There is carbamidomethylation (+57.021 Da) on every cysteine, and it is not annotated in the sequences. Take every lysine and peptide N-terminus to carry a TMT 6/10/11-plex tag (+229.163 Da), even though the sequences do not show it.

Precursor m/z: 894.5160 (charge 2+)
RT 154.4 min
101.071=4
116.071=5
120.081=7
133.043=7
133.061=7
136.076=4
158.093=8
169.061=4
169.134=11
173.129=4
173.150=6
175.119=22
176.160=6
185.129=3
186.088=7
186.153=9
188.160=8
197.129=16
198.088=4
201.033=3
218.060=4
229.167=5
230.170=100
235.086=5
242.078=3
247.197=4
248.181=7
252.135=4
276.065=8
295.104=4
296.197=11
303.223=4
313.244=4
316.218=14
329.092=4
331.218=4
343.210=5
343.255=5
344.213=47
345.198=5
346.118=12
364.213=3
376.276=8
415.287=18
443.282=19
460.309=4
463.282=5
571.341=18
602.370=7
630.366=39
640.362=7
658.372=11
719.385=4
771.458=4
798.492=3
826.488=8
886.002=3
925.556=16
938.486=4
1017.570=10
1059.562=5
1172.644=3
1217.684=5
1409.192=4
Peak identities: 175.119 -> y1 +R; 1017.570 -> y10; 1217.684 -> y12 +SI; 344.213 -> b1 +N; 443.282 -> b2 +V; 571.341 -> b3 +Q; 658.372 -> b4 +S; 771.458 -> b5 +I; 1059.562 -> b9; 1172.644 -> b10 +I; 158.093 -> y1-17; 640.362 -> b4-18; 316.218 -> a1; 415.287 -> a2; 886.002 -> precursor-17(2+); 101.071 -> immonium Q; 230.170 -> intact tag
Ranked matches:
1. NVQSIGSSGIIQSLR (99%)
Modifications: only the fixed ones
Calculated mass: 1787.0104 Da
Mass error: +3.9 ppm
Share of listed intensity explained: 49%
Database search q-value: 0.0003
Neutral mass: 1787.017 Da

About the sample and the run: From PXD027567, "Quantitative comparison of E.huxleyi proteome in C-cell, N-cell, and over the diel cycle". Source species: Emiliania huxleyi. Digestion was done with trypsin. How were the spectra acquired? On Q Exactive HF, using HCD.